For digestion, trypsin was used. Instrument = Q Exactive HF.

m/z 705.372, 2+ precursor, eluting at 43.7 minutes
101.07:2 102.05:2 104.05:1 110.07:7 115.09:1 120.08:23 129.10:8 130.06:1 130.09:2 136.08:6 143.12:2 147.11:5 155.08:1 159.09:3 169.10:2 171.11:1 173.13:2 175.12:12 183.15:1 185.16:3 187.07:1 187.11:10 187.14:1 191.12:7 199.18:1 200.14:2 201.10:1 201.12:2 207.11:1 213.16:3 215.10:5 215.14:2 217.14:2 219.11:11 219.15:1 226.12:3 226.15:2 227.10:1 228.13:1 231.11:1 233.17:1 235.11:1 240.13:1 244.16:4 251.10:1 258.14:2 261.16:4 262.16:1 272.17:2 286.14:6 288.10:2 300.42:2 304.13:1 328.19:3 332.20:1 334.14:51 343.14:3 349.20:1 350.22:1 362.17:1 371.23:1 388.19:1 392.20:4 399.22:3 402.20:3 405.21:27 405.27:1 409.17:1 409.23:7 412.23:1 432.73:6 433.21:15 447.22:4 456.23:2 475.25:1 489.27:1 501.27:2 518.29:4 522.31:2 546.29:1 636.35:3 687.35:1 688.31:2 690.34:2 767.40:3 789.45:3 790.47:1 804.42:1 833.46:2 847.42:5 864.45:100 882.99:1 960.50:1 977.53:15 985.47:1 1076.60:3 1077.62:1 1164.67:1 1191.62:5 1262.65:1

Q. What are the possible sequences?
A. FADVIPMNLPHR
Probability: 0.99

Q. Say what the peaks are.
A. 104.05: Imm-M, 110.07: Imm-H, 120.08: Imm-F, 175.12: y(1), 185.16: int VI-CO, 187.07: int AD, 187.11: int DV-CO, 191.12: a(2), 200.14: int NL-CO, 201.10: b(2)-H2O, 213.16: int VI, 215.10: int DV, 219.11: b(2), 228.13: int NL, 286.14: int ADV, 328.19: int DVI, 334.14: b(3), 343.14: int PMN, 392.20: y(3)-NH3, 399.22: int ADVI, 405.21: a(4), 409.23: y(3), 432.73: y(7)++, 433.21: b(4), 456.23: int IPMN, 489.27: y(8)++, 518.29: a(5), 522.31: y(4), 546.29: b(5), 636.35: y(5), 690.34: int PMNLPH, 767.40: y(6), 847.42: y(7)-NH3, 864.45: y(7), 960.50: y(8)-NH3, 977.53: y(8), 1076.60: y(9), 1191.62: y(10)

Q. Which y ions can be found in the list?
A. y1, y3, y4, y5, y6, y7, y8, y9 and y10.